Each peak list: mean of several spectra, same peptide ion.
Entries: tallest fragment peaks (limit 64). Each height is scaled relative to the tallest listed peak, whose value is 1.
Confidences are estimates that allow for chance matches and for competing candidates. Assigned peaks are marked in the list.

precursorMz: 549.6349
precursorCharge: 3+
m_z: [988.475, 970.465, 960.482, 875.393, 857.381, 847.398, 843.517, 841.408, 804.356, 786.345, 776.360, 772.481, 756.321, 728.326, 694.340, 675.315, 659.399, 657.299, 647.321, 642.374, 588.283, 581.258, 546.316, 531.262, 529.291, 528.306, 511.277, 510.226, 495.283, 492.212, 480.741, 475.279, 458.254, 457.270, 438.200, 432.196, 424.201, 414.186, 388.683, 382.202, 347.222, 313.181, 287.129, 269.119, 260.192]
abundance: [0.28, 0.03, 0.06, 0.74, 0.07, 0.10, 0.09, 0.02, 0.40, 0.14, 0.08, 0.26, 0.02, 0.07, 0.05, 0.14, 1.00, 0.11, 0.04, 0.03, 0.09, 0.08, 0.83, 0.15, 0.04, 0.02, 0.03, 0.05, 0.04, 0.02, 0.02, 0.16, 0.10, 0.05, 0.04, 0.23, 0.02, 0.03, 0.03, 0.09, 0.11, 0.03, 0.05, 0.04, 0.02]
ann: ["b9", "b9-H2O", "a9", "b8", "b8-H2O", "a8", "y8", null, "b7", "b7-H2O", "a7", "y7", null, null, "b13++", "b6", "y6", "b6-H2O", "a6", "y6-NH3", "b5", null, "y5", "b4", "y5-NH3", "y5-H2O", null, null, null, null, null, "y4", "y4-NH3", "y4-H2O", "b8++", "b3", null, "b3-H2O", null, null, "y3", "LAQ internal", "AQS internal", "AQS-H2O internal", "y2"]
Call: FFHVGSEALLAQSIK (prob. 99%)
Modifications: none
Chemical formula: C77H119N19O21
Calculated mass: 1645.8828 Da

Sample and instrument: Taxonomy: Zea mays. Fragmentation mode: CID.